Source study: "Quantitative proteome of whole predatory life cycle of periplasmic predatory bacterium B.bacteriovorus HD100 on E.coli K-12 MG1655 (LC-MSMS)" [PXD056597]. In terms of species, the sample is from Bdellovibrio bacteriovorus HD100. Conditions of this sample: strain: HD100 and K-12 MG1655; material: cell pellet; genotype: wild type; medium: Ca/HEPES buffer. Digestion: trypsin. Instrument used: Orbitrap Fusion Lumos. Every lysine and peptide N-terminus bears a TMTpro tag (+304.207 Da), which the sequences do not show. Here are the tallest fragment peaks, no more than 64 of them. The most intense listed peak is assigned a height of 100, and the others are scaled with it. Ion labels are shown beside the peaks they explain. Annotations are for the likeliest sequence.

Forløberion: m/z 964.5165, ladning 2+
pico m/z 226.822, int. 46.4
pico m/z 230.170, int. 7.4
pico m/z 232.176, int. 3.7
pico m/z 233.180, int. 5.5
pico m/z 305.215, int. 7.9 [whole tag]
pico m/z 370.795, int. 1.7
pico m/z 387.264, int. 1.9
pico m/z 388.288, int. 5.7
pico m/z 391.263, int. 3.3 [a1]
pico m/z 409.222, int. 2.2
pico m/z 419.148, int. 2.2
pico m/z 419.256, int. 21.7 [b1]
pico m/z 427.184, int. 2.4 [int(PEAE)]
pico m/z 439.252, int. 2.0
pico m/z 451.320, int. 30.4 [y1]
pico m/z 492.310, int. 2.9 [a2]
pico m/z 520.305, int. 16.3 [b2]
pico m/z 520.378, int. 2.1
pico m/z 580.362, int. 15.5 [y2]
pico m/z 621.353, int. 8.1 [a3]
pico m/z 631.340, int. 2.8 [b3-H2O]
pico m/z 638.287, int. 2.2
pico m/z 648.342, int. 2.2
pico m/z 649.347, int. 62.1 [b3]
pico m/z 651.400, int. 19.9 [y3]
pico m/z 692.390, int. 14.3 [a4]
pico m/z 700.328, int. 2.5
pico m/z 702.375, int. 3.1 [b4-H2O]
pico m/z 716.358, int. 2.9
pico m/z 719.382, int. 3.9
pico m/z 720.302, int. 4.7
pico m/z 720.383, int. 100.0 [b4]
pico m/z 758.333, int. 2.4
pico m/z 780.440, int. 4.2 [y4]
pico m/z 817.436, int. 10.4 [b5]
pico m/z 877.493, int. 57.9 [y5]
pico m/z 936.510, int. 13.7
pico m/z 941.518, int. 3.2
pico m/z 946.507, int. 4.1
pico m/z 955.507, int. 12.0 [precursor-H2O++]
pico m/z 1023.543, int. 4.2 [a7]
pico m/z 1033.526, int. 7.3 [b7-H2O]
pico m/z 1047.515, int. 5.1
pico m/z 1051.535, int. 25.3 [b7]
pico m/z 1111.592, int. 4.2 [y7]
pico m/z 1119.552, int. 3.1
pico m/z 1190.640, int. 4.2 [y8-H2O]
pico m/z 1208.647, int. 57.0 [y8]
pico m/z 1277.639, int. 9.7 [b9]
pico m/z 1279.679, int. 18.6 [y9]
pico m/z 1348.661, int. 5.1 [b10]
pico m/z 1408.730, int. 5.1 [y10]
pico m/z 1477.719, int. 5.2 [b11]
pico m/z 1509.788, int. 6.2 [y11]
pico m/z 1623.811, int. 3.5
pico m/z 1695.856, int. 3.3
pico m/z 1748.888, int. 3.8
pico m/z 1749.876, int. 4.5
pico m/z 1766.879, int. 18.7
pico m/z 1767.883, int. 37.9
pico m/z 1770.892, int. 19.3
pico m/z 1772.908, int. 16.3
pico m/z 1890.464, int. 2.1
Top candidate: NTEAPFSPEAEK
Conf.: confident
Molecular formula: C73[13C]14H136N16[15N]4O28; Monoisotopic mass: 1927.0184 Da; Error: +0.0 ppm; Explained intensity: 69%; Bonds covered: 10 of 11; Protein match: Leucine--tRNA ligase (leuS, Q6MQU3); Residues: 501-512